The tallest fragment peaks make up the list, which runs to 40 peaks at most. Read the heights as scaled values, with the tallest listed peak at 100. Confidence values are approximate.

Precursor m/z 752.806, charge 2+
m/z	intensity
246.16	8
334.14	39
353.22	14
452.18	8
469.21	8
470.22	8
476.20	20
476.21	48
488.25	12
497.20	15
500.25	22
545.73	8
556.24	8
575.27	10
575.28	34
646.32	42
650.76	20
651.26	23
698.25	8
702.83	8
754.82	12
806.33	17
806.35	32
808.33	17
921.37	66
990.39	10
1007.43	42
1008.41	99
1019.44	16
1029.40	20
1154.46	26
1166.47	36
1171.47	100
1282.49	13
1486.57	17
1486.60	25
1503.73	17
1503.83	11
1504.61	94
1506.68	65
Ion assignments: 246.16: y(2) +AR | 476.21: y(4) +DD | 575.28: y(5) +V | 646.32: y(6) +A | 806.35: y(7) +C[+57.0215] | 921.37: y(8) +D | 1008.41: y(9) +S | 1171.47: y(10) +Y | 650.76: y(11)^2 +E | 334.14: b(3) +GFE | 497.20: b(4) +Y | 1029.40: b(9) | 452.18: y(8)-H2O^2 | 990.39: y(9)-H2O | 1282.49: y(11)-H2O | 469.21: a(4) | 1504.61: precursor | 651.26: y(11)^2 M+1
Proposed sequence: GFEYSDC[+57.0215]AVDDAR
Match confidence: 99%
Modified residues: carbamidomethylation on C7 | Molecular formula: C62H89N17O25S | Monoisotopic mass: 1503.5936 Da | Bond coverage: 9 of 12 | Precursor neutral mass: 1503.597 Da

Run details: Digestion: trypsin. Acquisition instrument: timsTOF HT.